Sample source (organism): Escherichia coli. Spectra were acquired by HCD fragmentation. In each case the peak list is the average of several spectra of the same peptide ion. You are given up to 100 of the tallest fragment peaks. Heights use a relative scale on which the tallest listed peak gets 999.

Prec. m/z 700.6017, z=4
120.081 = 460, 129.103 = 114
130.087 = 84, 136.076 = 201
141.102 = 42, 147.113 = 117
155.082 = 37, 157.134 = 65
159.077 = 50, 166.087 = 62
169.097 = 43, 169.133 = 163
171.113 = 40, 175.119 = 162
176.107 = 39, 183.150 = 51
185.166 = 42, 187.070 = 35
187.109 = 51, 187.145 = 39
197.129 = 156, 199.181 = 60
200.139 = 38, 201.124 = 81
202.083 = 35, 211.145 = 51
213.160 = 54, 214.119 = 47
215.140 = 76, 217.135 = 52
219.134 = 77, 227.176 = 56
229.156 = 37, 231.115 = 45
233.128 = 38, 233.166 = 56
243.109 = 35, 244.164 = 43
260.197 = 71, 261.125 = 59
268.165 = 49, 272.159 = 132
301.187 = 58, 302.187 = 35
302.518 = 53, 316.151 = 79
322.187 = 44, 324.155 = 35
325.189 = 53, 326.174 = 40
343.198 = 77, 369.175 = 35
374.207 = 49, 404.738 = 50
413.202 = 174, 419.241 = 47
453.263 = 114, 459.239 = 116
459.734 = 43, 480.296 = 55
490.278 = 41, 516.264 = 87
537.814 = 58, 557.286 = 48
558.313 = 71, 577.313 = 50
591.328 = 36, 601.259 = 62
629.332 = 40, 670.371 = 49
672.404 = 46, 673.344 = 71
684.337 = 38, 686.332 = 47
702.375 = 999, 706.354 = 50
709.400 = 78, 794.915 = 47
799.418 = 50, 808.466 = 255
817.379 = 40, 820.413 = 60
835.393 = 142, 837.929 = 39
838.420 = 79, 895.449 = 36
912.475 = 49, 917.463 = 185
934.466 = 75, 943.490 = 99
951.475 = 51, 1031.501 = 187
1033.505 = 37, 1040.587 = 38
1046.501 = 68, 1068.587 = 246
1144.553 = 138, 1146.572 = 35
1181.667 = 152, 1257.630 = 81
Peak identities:
m/z 120.081: immonium F
m/z 159.077: b2
m/z 175.119: y1
m/z 243.109: internal-ANG
m/z 244.164: a3
m/z 272.159: b3
m/z 322.187: y2
m/z 325.189: b4-H2O
m/z 326.174: internal-VEP
m/z 343.198: b4
m/z 459.239: y3
m/z 558.313: y4
m/z 673.344: y5
m/z 820.413: y6
m/z 917.463: y7
m/z 1033.505: y18-NH3^2
Candidate sequences:
- TGLALFNSANGHLQTEVEPFDVHFR (90%)
PTMs: none | Elemental formula: C126H187N35O38 | Intensity explained: 19% | Backbone bonds with an ion: 10 of 24 | Source protein: 7-methyl-GTP pyrophosphatase (yceF, P0A729) | Organism: Escherichia coli | Order taken from the database: T1-G2, L5-E18